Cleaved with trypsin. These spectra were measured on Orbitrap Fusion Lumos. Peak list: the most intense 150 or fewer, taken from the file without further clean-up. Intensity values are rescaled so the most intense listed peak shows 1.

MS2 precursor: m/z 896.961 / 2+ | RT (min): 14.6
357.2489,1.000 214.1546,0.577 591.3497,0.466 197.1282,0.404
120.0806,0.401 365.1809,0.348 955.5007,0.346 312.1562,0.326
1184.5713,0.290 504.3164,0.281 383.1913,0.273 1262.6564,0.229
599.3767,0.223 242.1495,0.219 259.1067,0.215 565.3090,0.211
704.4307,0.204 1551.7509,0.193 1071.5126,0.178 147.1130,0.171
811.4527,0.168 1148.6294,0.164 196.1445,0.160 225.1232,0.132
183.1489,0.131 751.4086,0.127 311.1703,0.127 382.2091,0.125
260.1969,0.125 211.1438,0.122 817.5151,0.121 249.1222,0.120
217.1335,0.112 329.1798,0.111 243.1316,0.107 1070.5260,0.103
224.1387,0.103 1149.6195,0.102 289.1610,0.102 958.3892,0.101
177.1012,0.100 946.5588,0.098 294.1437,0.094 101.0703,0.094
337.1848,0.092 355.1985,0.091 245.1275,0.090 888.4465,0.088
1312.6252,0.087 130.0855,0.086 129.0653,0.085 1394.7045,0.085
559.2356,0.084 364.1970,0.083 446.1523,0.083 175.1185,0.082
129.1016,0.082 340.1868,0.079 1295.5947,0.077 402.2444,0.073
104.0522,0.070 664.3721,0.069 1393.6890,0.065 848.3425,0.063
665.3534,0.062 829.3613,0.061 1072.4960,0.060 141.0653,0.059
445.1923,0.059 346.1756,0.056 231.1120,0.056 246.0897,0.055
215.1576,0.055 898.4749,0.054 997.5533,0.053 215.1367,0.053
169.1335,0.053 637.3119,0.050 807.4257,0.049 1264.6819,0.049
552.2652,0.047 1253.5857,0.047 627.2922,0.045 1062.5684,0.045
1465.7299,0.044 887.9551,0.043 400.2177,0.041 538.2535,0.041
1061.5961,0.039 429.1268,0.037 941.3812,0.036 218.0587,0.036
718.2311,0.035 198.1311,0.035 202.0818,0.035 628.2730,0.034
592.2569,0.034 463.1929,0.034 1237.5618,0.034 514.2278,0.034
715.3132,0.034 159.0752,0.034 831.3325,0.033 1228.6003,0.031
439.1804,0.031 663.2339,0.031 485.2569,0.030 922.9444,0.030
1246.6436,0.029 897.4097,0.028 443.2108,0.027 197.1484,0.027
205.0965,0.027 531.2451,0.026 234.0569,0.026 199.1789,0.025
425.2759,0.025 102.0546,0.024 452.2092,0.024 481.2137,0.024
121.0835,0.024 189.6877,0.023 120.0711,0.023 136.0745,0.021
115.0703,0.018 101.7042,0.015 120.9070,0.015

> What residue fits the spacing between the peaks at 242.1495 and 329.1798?
Gap 87.0303: serine (S), residue mass 87.0320.

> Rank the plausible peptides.
QLSAMNSDELISFPLK
ID confidence: 99%

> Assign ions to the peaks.
y1 at 147.1130, y2 at 260.1969, y3 at 357.2489, y4 at 504.3164, y5 at 591.3497, y6 at 704.4307, y7 at 817.5151, y8 at 946.5588, y9 at 1061.5961, y10 at 1148.6294, y11 at 1262.6564, y12 at 1393.6890, y14 at 1551.7509, b2 at 242.1495, b3 at 329.1798, b4 at 400.2177, y1-H2O at 129.1016, y1-NH3 at 130.0855, b2-H2O at 224.1387, b2-NH3 at 225.1232, b3-H2O at 311.1703, b3-NH3 at 312.1562, b4-H2O at 382.2091, b4-NH3 at 383.1913, b5-NH3 at 514.2278, b6-H2O at 627.2922, b6-NH3 at 628.2730, b7-NH3 at 715.3132, b8-H2O at 829.3613, b9-H2O at 958.3892, b11-H2O at 1184.5713, a1 at 101.0703, a2 at 214.1546, precursor-H2O²⁺ at 887.9551, precursor-NH3²⁺ at 888.4465, internal SA-H2O at 141.0653, internal SA at 159.0752, internal PL-CO at 183.1489, internal NS at 202.0818, internal PL at 211.1438, internal EL-CO at 215.1367, internal FP-CO at 217.1335, internal EL at 243.1316, internal FP at 245.1275, internal MN at 246.0897, internal SDEL at 445.1923, internal NSDE at 446.1523, imm. E at 102.0546, imm. M at 104.0522, imm. F at 120.0806, imm. F isotope at 121.0835, a2 isotope at 215.1576, y12 isotope at 1394.7045

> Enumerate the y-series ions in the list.
y1, y2, y3, y4, y5, y6, y7, y8, y9, y10, y11, y12 and y14.

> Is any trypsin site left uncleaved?
Count: 0.

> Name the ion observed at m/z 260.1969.
The ion observed at m/z 260.1969 is y2. It represents the last 2 residues (LK), charge 1+.

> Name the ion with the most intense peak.
That peak, m/z 357.2489, is y3: the last 3 residues (PLK), charge 1+.